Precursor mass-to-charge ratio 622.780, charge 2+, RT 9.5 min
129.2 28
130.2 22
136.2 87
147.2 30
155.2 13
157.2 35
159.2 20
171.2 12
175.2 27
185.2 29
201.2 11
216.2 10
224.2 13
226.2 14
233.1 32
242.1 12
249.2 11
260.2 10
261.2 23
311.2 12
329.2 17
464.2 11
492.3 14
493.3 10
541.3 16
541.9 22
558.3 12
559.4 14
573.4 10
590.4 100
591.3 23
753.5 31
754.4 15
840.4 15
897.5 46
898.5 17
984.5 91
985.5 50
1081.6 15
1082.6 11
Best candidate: YPSGSYPSSGSR - 0.99
Modifications: none; Calculated monoisotopic mass: 1243.5469 Da; Backbone bonds with an ion: 8 of 11; Protein: Collagen alpha-1(IV) chain isoform X1 (LOC725926, A0A7M7G9D4); Neutral mass: 1243.545 Da; Cleavage: one end was not made by the enzyme; Residues the ladder does not order: S8-S11
Peak assignments:
mz,ion
590.4,y6
984.5,y10
985.5,y10 isotope
897.5,y9
157.2,y1-H2O
233.1,a2
753.5,y7
175.2,y1
591.3,y6 isotope
261.2,b2
898.5,y9 isotope
541.3,y11++
1081.6,y11
840.4,y8
754.4,y7 isotope
492.3,b5
1082.6,y11 isotope
573.4,y6-NH3
493.3,y5

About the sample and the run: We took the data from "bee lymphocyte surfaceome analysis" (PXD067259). The specimen is from Apis mellifera. Proteolysis: trypsin. The spectra come from Orbitrap Exploris 240, and fragmentation was by HCD. Low-resolution MS/MS; allow 0.5 m/z on fragment masses.